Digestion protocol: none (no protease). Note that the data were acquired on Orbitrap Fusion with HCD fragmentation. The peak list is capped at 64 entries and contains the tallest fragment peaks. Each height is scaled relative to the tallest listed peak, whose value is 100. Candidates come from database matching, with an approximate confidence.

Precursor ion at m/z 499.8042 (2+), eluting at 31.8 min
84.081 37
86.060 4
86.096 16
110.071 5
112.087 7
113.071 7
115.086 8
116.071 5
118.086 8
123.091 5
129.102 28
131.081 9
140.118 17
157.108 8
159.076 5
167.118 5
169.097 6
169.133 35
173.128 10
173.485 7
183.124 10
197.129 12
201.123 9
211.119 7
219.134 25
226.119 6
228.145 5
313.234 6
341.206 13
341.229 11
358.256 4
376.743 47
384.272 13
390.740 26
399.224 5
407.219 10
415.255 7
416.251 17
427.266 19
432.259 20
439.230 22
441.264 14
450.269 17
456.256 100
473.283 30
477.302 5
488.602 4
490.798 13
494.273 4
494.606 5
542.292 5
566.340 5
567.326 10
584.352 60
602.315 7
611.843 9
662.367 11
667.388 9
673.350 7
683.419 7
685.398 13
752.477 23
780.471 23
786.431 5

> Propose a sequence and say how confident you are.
{"RALDKPVTV": "secure"}

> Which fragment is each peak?
84.08 [immonium K-NH3], 86.10 [immonium L/I], 112.09 [immonium R-NH3], 118.09 [y1+], 169.13 [internal-PV-CO], 197.13 [internal-PV], 201.12 [y2-H2O+], 211.12 [b2-NH3+], 219.13 [y2+], 228.15 [b2+], 313.23 [a3+], 341.21 [b6++], 341.23 [b3+], 390.74 [b7++], 415.26 [y4+], 432.26 [b8-H2O++], 439.23 [b4-NH3+], 441.26 [b8++], 456.26 [b4+], 490.80 [precursor-H2O++], 566.34 [b5-H2O+], 567.33 [b5-NH3+], 584.35 [b5+], 752.48 [a7+], 780.47 [b7+]

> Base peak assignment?
m/z 456.256 is due to b4+, that is, the first 4 residues (RALD), charge 1+.

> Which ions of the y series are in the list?
y1, y2 and y4.

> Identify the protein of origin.
Cadherin EGF LAG seven-pass G-type receptor 2 (CELSR2, Q9HCU4), residues 2296 to 2304.